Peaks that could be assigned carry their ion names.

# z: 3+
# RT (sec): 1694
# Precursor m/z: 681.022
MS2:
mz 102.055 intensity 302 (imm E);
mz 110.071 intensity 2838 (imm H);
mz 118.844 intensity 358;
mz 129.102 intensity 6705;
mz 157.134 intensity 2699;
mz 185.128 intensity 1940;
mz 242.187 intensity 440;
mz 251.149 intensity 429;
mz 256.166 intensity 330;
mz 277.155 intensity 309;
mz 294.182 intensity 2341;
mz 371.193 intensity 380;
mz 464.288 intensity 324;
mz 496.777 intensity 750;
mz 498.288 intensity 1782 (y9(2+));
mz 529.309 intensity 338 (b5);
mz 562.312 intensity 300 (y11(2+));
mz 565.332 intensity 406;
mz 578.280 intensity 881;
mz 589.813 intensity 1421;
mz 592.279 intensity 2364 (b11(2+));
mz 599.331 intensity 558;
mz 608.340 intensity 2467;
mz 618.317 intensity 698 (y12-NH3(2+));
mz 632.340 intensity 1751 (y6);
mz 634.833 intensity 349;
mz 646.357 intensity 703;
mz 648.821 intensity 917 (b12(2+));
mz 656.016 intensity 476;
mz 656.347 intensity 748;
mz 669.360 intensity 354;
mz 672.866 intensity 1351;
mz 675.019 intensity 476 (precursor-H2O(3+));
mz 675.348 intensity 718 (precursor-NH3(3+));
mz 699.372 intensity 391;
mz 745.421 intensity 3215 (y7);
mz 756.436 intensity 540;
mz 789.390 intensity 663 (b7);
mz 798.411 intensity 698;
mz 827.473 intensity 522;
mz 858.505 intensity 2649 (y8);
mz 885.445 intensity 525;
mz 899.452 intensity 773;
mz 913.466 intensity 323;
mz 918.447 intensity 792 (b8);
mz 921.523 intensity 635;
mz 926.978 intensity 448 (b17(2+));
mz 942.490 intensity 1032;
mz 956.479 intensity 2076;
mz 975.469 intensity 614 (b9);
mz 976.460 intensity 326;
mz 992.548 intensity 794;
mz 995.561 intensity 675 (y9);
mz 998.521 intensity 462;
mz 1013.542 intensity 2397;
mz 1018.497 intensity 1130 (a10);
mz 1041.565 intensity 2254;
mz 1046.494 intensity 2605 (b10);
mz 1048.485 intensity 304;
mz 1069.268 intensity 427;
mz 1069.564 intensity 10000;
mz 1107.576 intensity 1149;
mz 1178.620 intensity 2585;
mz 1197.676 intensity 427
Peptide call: TRSLAMEEGAHLLGRTEIG
Reliability: 99%
Chemical formula: C85H145N27O29S
Intensity explained: 31%
Bonds covered: 9 of 18
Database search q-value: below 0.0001
Protein match: Polymer-forming cytoskeletal protein (Amuc_1317, B2URQ6)
Location: 88-106
Organism: Akkermansia muciniphila
Observed mass: 2040.044 Da
Order taken from the database: T1-A5, M6-E7, G14-E17, I18-G19
Likely also present: ALADAARETGLKF (2+), giving 185.13 (b2); 256.17 (b3); 294.18 (y2); 371.19 (b4); 464.29 (y4); 565.33 (y5); 798.41 (b8); 956.48 (b10); 992.55 (y9); 1069.56 (b11); 1107.58 (y10); 1178.62 (y11)

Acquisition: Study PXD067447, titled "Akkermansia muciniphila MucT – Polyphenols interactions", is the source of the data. The sample was obtained from Akkermansia muciniphila ATCC BAA-835. Sample details: strain: MucT (ATCC BAA-835); material: cells; medium: basal medium; treatment: vehicle control; time: 12 h. enzyme=trypsin. Fragmentation was carried out by HCD, with Orbitrap Exploris 480 as the instrument.